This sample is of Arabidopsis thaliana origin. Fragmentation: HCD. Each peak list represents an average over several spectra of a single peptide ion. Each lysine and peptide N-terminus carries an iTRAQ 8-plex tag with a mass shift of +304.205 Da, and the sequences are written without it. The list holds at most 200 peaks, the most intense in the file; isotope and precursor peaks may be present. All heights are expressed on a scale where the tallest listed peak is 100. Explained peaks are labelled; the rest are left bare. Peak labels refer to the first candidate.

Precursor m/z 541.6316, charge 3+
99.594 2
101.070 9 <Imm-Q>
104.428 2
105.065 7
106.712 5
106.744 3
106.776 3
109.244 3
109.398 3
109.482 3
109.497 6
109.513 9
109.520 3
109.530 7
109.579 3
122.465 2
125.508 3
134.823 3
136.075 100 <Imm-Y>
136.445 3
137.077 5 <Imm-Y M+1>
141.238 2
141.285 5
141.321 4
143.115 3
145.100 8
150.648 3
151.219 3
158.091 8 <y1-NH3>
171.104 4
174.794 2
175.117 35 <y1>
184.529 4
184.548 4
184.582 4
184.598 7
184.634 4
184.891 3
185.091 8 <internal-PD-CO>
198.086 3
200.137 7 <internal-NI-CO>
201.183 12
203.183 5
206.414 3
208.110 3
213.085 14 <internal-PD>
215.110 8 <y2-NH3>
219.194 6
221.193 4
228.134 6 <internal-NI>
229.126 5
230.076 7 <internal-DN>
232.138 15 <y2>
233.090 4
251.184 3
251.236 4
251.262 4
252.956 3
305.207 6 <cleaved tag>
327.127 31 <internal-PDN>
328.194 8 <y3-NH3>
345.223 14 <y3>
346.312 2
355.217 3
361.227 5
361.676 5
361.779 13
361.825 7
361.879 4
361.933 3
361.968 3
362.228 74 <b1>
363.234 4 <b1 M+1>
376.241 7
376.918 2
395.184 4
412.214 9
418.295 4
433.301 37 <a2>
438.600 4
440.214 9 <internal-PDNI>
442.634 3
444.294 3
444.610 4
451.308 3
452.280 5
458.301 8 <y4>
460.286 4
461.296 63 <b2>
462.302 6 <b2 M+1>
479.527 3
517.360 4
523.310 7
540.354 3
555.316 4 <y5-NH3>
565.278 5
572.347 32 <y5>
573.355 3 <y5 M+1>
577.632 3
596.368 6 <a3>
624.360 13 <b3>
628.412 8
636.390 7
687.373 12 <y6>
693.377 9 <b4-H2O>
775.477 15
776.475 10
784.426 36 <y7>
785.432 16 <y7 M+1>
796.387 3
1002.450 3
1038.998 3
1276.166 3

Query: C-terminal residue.
Arginine, R.

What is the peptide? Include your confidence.
GVYSQPDNILGR
Confidence: 0.99
Other contenders: none in contention

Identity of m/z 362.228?
Peak m/z 362.228 -> b1: the first residue (G), charge 1+.

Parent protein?
Presequence protease 1, chloroplastic/mitochondrial (PREP1, Q9LJL3), residues 265 to 276 (other genes whose proteins hold it: 1).

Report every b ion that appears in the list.
b1, b2 and b3.